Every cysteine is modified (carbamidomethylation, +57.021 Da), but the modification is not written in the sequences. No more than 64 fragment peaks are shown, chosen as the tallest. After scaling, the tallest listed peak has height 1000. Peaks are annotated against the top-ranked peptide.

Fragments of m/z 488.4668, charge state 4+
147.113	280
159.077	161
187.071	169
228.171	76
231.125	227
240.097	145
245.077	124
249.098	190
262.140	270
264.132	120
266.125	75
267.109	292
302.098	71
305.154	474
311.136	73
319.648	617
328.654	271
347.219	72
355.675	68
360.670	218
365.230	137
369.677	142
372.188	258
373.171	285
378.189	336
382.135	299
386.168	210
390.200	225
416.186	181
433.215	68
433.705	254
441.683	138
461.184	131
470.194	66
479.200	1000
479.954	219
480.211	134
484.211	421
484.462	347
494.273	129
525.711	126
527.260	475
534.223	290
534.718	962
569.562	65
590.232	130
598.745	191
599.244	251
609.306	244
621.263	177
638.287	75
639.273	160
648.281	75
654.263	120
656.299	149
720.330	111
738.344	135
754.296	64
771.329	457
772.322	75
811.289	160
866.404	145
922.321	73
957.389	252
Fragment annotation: y8(2+) 479.200 | y9-17(2+) 534.718 | y5-18(2+) 319.648 | y4 527.260 | b5(2+) 305.154 | y6 771.329 | parent-17(4+) 484.211 | parent-17(4+) iso1 484.462 | internal HED 382.135 | internal HE 267.109 | y9-18(2+) 534.223 | y3-17 373.171 | y1 147.113 | y5(2+) 328.654 | y2 262.140 | y3-18 372.188 | b7(2+) 433.705 | y8 957.389 | y10-17(2+) iso1 599.244 | b5 609.306 | y3 390.200 | b6-18(2+) 360.670 | y6(2+) 386.168 | y10-17(2+) 598.745 | internal HE-18 249.098 | internal GE 187.071 | internal GE-28 159.077 | y5-17 639.273 | y5 656.299 | b7 866.404 | b6(2+) 369.677 | y7-18(2+) 441.683 | b3 365.230 | b6 738.344 | b4 494.273 | internal ED 245.077 | y4(2+) 264.132 | b6-18 720.330 | b2 228.171 | y5-18 638.287 | b13-18(2+) 772.322 | internal HQ 266.125 | b11(2+) 648.281 | b3-18 347.219 | internal GED 302.098 | y8-18(2+) 470.194 | y6-17 754.296
Putative peptide: VKHEDQ[Deamidated]QQGEDEHQDK
How sure: 0.95
PTMs: deamidation on Q6; Elemental formula: C78H119N25O34; Calculated monoisotopic mass: 1949.8351 Da; Source protein: Beta-casein (CSN2, P05814); Position in protein: 39-54; Taxon: Homo sapiens; Measured neutral mass: 1949.838 Da

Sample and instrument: In terms of species, the sample is from Homo sapiens. The study asks whether peptides from dietary cow's milk proteins pass into human breast milk. Breast milk from mothers drinking a cup of bovine milk daily was compared, in blinded assays, with milk from mothers on a strict dairy-free diet, using LC-MS/MS peptide identification alongside Western blot and ELISA. The peptides come from proteins digested with trypsin. The fragments were produced by HCD.